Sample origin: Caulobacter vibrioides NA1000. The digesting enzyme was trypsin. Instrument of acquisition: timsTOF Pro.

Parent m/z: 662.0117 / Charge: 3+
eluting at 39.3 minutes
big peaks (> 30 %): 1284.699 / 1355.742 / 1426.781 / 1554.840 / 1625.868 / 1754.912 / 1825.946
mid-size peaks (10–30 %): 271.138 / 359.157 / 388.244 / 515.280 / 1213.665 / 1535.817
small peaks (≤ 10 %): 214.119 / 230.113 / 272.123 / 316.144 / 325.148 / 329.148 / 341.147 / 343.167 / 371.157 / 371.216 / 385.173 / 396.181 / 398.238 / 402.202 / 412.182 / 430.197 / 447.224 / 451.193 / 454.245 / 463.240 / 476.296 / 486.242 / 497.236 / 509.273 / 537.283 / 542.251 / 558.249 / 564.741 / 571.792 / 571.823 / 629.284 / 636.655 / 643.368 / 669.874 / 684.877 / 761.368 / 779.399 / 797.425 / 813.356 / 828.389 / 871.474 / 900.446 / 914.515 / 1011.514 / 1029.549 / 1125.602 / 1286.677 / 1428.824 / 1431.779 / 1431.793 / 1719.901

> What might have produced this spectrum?
SAAEAQAAAALLAEAAADGRR, confident

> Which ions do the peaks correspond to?
214.12: AAA internal
230.11: b_3
272.12: AAE internal
329.15: EAQ internal
341.15: b_4-H2O
359.16: b_4
371.22: y_3-NH3
388.24: y_3
402.20: a_5
412.18: b_5-H2O
430.20: b_5
486.24: y_4-NH3
515.28: y_10(2+)
558.25: b_6
571.82: y_11(2+)
629.28: b_7
828.39: y_8-NH3
1011.51: y_10-H2O
1029.55: y_10
1125.60: y_11-NH3
1213.67: y_12
1284.70: y_13
1355.74: y_14
1426.78: y_15
1554.84: y_16
1625.87: y_17
1754.91: y_18
1825.95: y_19

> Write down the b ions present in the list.
b3, b4, b5, b6 and b7.

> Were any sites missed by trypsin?
The chain stayed uncut after R20, which makes 1.